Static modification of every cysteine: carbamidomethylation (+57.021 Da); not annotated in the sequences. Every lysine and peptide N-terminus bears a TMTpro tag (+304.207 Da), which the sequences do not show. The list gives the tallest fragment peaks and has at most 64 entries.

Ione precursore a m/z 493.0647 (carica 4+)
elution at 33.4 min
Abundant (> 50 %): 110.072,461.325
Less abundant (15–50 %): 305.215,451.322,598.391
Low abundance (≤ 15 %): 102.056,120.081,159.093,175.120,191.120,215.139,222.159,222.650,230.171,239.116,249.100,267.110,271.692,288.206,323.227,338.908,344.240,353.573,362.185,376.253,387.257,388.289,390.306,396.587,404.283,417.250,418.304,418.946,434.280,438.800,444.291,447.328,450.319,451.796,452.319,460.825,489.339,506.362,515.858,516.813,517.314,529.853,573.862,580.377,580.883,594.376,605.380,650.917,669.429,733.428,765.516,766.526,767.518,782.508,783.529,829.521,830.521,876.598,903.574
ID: ALKHELAFK - fairly high
Modifications: only the fixed ones; Matched intensity: 71%
Ions assigned:
  102.056 immonium E
  110.072 immonium H
  120.081 immonium F
  239.116 int HE-CO
  249.100 int HE-H2O
  267.110 int HE
  305.215 cleaved tag
  353.573 b4+++
  376.253 b1
  396.587 b5+++
  434.280 b6+++
  451.322 y1
  452.319 b3-H2O++
  461.325 b3++
  489.339 b2
  529.853 b4++
  580.377 y2-H2O
  594.376 b5++
  598.391 y2
  650.917 b6++
  669.429 y3
  782.508 y4

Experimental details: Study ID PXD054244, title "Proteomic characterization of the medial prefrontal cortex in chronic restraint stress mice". Taxonomy: Mus musculus. Sample details: material: medial prefrontal cortex. Digested with trypsin. What were the spectra measured on? Orbitrap Fusion Lumos.